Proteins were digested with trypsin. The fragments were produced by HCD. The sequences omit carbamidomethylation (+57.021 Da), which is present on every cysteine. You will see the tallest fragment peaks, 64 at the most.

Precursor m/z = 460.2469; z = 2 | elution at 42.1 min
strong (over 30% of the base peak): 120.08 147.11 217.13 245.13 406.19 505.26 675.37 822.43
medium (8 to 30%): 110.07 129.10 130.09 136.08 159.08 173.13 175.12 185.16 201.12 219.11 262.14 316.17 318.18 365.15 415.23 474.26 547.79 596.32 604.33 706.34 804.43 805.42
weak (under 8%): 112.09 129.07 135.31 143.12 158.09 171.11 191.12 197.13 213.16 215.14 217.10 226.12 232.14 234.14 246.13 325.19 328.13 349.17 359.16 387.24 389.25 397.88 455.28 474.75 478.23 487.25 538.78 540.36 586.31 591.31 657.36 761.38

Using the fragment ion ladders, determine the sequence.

From precursor m/z 460.2469 and charge 2+, the neutral mass comes to 918.479 Da.

Take water plus a proton (19.018) as the start and read the y series from the C-terminus:
y1 147.11: +128.09 = K
y2 262.14: +115.03 = D
y3 349.17: +87.03 = S
y4 406.19: +57.02 = G
y5 505.26: +99.07 = V
y6 604.33: +99.07 = V
y7 675.37: +71.04 = A
y8 822.43: +147.06 = F
The gap from the last y ion to the whole peptide (MH+) is 97.06, which corresponds to P

In the b series, reading runs from the N-terminus and begins at a proton (1.007):
b2 245.13: +244.12 = tentatively F + P, or L/I + M, order unknown
b3 316.17: +71.04 = A
b4 415.23: +99.06 = V

The spectrum is assigned to PFAVVGSDK, calculated mass 918.481 Da.

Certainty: confident
Ions assigned:
ion	m/z
y1	147.11
y2	262.14
y3	349.17
y4	406.19
y5	505.26
y6	604.33
y7	675.37
y8	822.43
b2	245.13
b3	316.17
b4	415.23
y1-H2O	129.10
y1-NH3	130.09
y5-H2O	487.25
y7-H2O	657.36
y8-H2O	804.43
a2	217.13
a4	387.24
AV-CO internal	143.12
AV internal	171.11
FA-CO internal	191.12
FA internal	219.11
FAV internal	318.18
VGSD internal	359.16
immonium F	120.08